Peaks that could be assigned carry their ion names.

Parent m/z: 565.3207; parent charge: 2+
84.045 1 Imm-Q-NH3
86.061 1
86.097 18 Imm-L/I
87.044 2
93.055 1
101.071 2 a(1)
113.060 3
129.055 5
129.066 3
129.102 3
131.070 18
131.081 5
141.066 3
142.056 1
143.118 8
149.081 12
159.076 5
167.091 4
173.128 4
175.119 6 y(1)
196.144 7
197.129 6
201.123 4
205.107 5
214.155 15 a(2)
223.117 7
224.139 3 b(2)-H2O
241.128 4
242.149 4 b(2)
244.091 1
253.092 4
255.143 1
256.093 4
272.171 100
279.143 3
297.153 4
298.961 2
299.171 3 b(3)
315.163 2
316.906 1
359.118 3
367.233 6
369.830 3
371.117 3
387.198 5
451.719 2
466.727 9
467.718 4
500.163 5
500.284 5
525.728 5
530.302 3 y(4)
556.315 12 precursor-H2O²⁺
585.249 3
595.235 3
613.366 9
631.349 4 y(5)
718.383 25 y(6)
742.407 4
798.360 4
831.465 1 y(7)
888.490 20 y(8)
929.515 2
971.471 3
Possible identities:
1) QIGISTQNIR [99%]
Theoretical neutral mass: 1128.6251 Da
Explained intensity: 27%
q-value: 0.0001

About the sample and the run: Organism(s): Saccharomyces cerevisiae. The study tests whether N-terminal acetyltransferases NatA, NatB and NatC bind translating ribosomes that make specific sets of proteins, especially mitochondrial precursors for NatC. Protein A-tagged catalytic subunits (Ard1p, Nat3p, Mak3p) were immunoprecipitated by selective translating ribosome affinity purification, with an untagged strain as control. Co-purified proteins were identified by label-free LC-MS/MS in two independent experiments. Recorded for this sample: strain: BY4741; material: cells; genotype: NAT3-protein A tagged; treatment: bait Nat3p (NatB); extract: IgG affinity purification of translating ribosomes (sel-TRAP). Protease used: trypsin. Acquisition: HCD on Q Exactive.